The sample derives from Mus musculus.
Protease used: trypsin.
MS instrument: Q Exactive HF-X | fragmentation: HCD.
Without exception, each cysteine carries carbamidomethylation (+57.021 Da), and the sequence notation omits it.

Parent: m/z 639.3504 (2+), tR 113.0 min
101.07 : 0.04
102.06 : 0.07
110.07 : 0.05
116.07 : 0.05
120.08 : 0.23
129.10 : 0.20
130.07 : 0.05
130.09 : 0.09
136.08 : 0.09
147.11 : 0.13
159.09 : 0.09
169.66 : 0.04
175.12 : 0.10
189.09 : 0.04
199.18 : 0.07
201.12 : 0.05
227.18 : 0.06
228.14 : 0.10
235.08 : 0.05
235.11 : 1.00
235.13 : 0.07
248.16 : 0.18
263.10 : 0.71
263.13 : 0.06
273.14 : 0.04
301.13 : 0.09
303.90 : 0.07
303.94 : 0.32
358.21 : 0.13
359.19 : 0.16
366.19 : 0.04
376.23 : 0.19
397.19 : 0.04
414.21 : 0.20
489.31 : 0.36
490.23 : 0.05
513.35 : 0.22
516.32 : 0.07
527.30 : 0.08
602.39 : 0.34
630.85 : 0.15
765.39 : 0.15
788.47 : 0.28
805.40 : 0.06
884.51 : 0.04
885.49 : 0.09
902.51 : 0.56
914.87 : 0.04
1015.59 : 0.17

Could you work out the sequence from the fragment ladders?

Charge 2+ and m/z 639.3504 put the neutral mass of the precursor at 1276.686 Da.

The y ladder begins at 19.018 (water plus a proton) and is read from the C-terminus:
y1 147.11: +128.09 = K
y2 248.16: +101.05 = T
y4 489.31: +241.15 = maybe L/I + Q; order not shown
y5 602.39: +113.08 = L/I
y6 788.47: +186.08 = W
y7 902.51: +114.04 = N
y8 1015.59: +113.08 = L/I
From the final y ion to the whole peptide (MH+): 262.10 = maybe D + F; order not shown

The b series goes from the N-terminus, and its starting value is a proton (1.007):
b2 263.10: +262.09 = maybe D + F, or M + M; order not shown
b4 490.23: +227.13 = maybe A + R, or L/I + N, or Q + V; order not shown

What the steps support is [gap 262.09]LNWL[gap 241.15]TK; they leave the rest open. Each L may be isoleucine.

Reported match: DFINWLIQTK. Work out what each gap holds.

262.09 Da is DF, whose residues add up to 262.095.
241.15 Da is IQ, whose residues add up to 241.143.
Its calculated mass is 1276.682 Da, and the precursor gives 1276.686.

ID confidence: very high, 99%
Interpreted peaks: immonium Q = 101.07, immonium F = 120.08, y1-H2O = 129.10, y1-NH3 = 130.09, y1 = 147.11, immonium W = 159.09, int(LI-CO) = 199.18, int(LI) = 227.18, int(IN) = 228.14, a2 = 235.11, y2 = 248.16, b2 = 263.10, int(NW-CO) = 273.14, int(NW) = 301.13, y3-H2O = 358.21, y3-NH3 = 359.19, int(INW) = 414.21, y4 = 489.31, b4 = 490.23, int(INWL) = 527.30, y5 = 602.39, y6 = 788.47, y7-H2O = 884.51, y7-NH3 = 885.49, y7 = 902.51, y8 = 1015.59